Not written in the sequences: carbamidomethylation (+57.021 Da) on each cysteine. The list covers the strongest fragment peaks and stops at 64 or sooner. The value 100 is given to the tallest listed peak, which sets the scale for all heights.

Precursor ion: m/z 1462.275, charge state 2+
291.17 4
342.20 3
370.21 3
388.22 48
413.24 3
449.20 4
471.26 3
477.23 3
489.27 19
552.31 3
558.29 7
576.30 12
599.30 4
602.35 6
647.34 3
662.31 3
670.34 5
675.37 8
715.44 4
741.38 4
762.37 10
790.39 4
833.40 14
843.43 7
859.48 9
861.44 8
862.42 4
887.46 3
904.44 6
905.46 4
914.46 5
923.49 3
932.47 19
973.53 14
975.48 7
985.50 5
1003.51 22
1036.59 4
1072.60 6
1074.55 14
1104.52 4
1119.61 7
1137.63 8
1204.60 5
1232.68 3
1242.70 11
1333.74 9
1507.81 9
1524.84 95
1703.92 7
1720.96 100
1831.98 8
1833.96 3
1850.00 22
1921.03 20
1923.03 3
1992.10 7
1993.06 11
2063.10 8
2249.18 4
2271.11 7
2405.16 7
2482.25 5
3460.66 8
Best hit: ELVYAVDAAAAEPVPGQGLVNGSLLTPSGK
Confidence: secure
Other possibilities: none close
Modified residues: none | Molecular formula: C130H211N33O43 | Monoisotopic mass: 2922.5339 Da | Matched intensity: 77% | Protein: Calponin-homology (CH) domain-containing protein (NEMVEDRAFT_v1g239614, A7RNL3) | Species: Nematostella vectensis | Observed mass: 2922.535 Da | Stretches of unproven order: E1-V3, Y4-A5, P13-V14, P15-Q17, G18-L19, G22-S23, S28-K30
Matched peaks:
m/z 291.17: y(3)
m/z 388.22: y(4)
m/z 489.27: y(5)
m/z 602.35: y(6)
m/z 715.44: y(7)
m/z 859.48: y(9)
m/z 973.53: y(10)
m/z 1072.60: y(11)
m/z 1242.70: y(13)
m/z 1524.84: y(16)
m/z 1720.96: y(18)
m/z 1850.00: y(19)
m/z 1921.03: y(20)
m/z 1992.10: y(21)
m/z 2063.10: y(22)
m/z 2249.18: y(24)
m/z 342.20: b(3)
m/z 576.30: b(5)
m/z 675.37: b(6)
m/z 790.39: b(7)
m/z 861.44: b(8)
m/z 932.47: b(9)
m/z 1003.51: b(10)
m/z 1074.55: b(11)
m/z 370.21: y(4)-H2O
m/z 471.26: y(5)-H2O
m/z 1507.81: y(16)-NH3
m/z 1703.92: y(18)-NH3
m/z 1831.98: y(19)-H2O
m/z 558.29: b(5)-H2O
m/z 843.43: b(8)-H2O
m/z 914.46: b(9)-H2O
m/z 985.50: b(10)-H2O
m/z 1833.96: b(19)-H2O
m/z 449.20: internal-YAVD
m/z 552.31: internal-PGQGLV

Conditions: The origin of the sample is Nematostella vectensis. enzyme=trypsin. Measured on Q Exactive. Fragment m/z values are singly charged equivalents where a charge could be assigned, and as recorded otherwise.